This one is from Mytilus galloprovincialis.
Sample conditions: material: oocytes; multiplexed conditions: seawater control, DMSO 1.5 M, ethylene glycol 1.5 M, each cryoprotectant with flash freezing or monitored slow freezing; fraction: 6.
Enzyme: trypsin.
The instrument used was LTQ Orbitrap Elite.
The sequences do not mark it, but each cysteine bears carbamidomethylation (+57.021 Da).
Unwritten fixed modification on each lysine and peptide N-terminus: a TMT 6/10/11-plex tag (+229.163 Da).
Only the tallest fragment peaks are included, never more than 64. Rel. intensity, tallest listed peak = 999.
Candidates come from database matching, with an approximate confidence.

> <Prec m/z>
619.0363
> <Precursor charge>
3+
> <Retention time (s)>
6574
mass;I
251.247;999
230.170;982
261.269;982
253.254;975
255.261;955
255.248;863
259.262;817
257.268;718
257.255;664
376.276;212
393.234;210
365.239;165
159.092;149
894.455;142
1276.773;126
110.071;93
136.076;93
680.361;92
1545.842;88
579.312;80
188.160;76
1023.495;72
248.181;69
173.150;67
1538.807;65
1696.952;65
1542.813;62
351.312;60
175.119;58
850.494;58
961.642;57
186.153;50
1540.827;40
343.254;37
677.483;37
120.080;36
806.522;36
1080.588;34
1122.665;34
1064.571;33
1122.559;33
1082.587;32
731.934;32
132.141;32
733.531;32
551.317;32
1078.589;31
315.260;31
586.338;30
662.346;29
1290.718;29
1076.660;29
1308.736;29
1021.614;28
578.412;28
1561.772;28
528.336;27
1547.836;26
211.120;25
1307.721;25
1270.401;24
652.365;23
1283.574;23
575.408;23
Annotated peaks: 376.276 is y1 +K, 733.531 is y2 +K, 961.642 is y4 +EV, 1076.660 is y5 +D, 1276.773 is y7 +TV, 731.934 is y8²⁺ +W, 393.234 is b1 +Y, 579.312 is b2 +W, 680.361 is b3 +T, 894.455 is b5 +VD, 1023.495 is b6 +E, 1122.559 is b7 +V, 662.346 is b3-H2O, 365.239 is a1, 551.317 is a2, 652.365 is a3, 136.076 is immonium Y, 159.092 is immonium W, 230.170 is whole tag
Best match: YWTVDEVKK
Confidence: 0.90
Could also be: none
Modifications: only the fixed ones
Matched intensity: 23%
Measured neutral mass: 1854.087 Da
Order taken from the database: none